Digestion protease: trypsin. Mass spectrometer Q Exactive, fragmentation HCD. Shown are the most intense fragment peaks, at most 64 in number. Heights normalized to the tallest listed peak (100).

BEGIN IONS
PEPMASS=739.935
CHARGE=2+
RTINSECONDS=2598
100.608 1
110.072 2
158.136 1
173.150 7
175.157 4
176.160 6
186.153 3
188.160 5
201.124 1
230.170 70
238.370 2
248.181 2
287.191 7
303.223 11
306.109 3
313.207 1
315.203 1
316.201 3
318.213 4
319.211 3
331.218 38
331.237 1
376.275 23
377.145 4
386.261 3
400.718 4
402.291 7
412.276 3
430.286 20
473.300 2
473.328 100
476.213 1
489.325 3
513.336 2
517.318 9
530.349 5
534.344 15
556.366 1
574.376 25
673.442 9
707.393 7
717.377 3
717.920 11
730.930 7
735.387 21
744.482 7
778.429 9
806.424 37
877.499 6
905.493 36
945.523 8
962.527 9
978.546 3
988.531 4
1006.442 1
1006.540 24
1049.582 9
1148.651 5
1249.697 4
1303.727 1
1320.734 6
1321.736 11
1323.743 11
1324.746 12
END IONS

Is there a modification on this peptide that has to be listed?
The answer is yes: a TMT 6/10/11-plex tag on the N-terminus, dioxidation on W4 and a TMT 6/10/11-plex tag on K9.

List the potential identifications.
(+229.16)-TVSW(+31.99)AVTPK(+229.16)
Confidence: probable, 90%

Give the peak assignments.
473.328,y(2)
230.170,cleaved tag
331.218,b(1)
806.424,b(5)
905.493,b(6)
574.376,y(3)
1006.540,b(7)
376.275,y(1)
735.387,b(4)
430.286,b(2)
303.223,a(1)
1049.582,y(7)
673.442,y(4)
517.318,b(3)
778.429,a(5)
945.523,y(6)-NH3
402.291,a(2)
744.482,y(5)
707.393,a(4)
730.930,prec-H2O++
877.499,a(6)
1148.651,y(8)
377.145,int SW(+31.99)A
988.531,b(7)-H2O
412.276,b(2)-H2O
717.377,b(4)-H2O
978.546,a(7)
306.109,int SW(+31.99)
489.325,a(3)
476.213,int VSW(+31.99)A
201.124,int VT
556.366,y(3)-H2O

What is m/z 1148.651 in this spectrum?
m/z 1148.651 = y(8); the last 8 residues (VSWAVTPK), charge 1+.

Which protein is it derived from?
Alpha-1-macroglobulin (A1m, Q63041), residues 869 to 877; it is shared, with other genes numbering 2.

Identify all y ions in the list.
y1, y2, y3, y4, y5, y7 and y8.